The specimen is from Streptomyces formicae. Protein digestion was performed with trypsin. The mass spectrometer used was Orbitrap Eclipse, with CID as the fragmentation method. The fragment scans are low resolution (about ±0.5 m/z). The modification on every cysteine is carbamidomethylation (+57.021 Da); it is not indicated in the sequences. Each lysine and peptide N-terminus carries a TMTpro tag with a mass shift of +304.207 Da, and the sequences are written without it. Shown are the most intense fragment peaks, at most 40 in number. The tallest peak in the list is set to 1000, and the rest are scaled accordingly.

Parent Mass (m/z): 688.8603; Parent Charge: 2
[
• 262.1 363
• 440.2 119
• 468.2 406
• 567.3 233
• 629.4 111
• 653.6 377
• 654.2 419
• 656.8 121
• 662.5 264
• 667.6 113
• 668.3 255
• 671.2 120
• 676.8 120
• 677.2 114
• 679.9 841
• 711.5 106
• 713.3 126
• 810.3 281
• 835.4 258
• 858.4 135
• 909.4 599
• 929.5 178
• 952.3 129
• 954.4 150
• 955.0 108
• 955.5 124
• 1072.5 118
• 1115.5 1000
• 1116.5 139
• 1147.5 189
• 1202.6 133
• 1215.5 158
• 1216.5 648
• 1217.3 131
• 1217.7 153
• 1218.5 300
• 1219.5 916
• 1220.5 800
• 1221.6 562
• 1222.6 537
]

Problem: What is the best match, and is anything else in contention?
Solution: YVGSFAGESR
Match probability: 99%

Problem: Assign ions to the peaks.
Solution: 262.1 [y2]; 810.3 [y8]; 909.4 [y9]; 468.2 [b1]; 567.3 [b2]; 711.5 [b4]; 858.4 [b5]; 929.5 [b6]; 1115.5 [b8]; 1202.6 [b9]; 440.2 [a1]; 679.9 [precursor-H2O^2]; 1116.5 [b8 13C]